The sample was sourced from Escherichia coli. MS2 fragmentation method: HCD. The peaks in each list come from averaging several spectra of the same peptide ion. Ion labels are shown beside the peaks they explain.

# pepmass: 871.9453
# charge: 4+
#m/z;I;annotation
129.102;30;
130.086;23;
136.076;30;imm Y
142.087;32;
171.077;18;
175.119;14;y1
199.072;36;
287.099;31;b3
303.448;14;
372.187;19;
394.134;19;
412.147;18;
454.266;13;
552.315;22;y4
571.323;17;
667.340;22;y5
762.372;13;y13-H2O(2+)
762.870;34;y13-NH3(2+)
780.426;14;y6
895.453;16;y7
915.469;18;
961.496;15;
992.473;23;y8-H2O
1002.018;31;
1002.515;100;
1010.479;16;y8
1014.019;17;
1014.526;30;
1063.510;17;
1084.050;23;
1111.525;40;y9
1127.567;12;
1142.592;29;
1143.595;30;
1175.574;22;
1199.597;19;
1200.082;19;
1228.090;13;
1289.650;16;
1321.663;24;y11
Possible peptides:
- GDNIN[+0.9840]GAYKAQGVQLTAKLGYPITDDLDIYTR: 0.85
- none of these: 0.15
Chemical formula: C154H242N40O52 | Intensity explained: 32% | Backbone bonds with an ion: 9 of 31